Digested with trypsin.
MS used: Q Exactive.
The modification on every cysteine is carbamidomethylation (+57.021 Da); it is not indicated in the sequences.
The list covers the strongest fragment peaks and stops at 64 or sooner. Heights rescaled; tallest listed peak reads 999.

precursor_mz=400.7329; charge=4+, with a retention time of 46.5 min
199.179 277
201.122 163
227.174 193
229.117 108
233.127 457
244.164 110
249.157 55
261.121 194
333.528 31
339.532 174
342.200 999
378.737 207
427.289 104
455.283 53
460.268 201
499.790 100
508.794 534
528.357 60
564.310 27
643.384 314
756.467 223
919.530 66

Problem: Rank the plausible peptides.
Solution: ILDLEPYLDRKPK
Reliability: 0.99

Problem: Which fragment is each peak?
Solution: 199.179: a2, 201.122: internal LD-CO, 227.174: b2, 229.117: internal LD, 233.127: internal PY-CO, 244.164: y2, 261.121: internal PY, 339.532: y8+++, 342.200: b3, 378.737: y6++, 427.289: a4, 455.283: b4, 460.268: y7++, 499.790: y8-H2O++, 508.794: y8++, 528.357: y4, 564.310: y9-H2O++, 643.384: y5, 756.467: y6, 919.530: y7